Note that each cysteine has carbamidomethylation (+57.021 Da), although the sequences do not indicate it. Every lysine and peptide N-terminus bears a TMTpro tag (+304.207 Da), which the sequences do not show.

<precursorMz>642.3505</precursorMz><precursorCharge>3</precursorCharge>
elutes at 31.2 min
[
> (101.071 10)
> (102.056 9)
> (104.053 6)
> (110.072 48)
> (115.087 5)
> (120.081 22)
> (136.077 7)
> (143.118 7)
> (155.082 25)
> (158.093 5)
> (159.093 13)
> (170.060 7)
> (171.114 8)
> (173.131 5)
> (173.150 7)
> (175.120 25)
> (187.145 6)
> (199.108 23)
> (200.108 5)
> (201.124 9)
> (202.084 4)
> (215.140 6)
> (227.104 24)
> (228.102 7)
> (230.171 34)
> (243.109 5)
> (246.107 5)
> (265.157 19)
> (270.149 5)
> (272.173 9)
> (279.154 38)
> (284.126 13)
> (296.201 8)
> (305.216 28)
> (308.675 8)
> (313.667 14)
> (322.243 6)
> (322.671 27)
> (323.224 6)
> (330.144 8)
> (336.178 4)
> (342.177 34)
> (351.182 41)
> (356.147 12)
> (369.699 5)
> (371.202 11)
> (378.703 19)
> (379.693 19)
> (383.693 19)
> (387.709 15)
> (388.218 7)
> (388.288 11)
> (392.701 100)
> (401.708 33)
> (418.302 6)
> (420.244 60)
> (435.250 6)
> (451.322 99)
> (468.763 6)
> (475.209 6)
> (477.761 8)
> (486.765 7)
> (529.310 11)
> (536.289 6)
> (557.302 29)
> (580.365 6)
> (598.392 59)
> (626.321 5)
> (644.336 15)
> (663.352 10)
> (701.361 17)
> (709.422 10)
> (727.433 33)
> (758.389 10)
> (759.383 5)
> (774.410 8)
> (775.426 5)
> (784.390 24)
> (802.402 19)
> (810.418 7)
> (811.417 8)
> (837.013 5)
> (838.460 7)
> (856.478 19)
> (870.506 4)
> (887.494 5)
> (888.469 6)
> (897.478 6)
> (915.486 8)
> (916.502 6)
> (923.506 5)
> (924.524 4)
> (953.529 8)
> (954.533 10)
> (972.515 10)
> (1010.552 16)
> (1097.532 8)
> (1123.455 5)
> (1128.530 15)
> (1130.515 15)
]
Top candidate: DHSGTLGPEEFK
How sure: 99%
Mods: only the fixed ones; Chemical formula: C73[13C]14H135N17[15N]4O27; Calculated mass: 1924.0187 Da; Precursor mass error: +5.7 ppm; Bond coverage: 11 of 11; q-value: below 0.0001; Protein match: Alpha-actinin-1 (Actn1, Q7TPR4); Protein positions: 761-772; Taxon: Mus musculus; Observed mass: 1924.030 Da; Order not fixed by the main ion series: none
Assignments:
- imm E, 102.056
- imm H, 110.072
- imm F, 120.081
- internal LG-28, 143.118
- internal GP, 155.082
- internal LG, 171.114
- internal TL-28, 187.145
- internal PE-28, 199.108
- internal TL, 215.140
- internal PE, 227.104
- internal SGT, 246.107
- b2-18^2, 270.149
- b2^2, 279.154
- internal GPE, 284.126
- intact tag, 305.216
- b3-18^2, 313.667
- b3^2, 322.671
- b4-18^2, 342.177
- b4^2, 351.182
- internal PEE, 356.147
- b5-18^2, 392.701
- b5^2, 401.708
- b1, 420.244
- y1, 451.322
- b7^2, 486.765
- a2, 529.310
- b2, 557.302
- y2, 598.392
- b3-18, 626.321
- b3, 644.336
- b4, 701.361
- y3-18, 709.422
- y3, 727.433
- a5, 774.410
- b5-18, 784.390
- b5, 802.402
- y4-18, 838.460
- y4, 856.478
- a6, 887.494
- b6-18, 897.478
- b6, 915.486
- y5, 953.529
- y5 isotope, 954.533
- b7, 972.515
- y6, 1010.552

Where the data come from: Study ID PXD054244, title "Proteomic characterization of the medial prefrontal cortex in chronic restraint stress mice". This one is from Mus musculus. Protease for the digest: trypsin. The spectra were recorded on Orbitrap Fusion Lumos.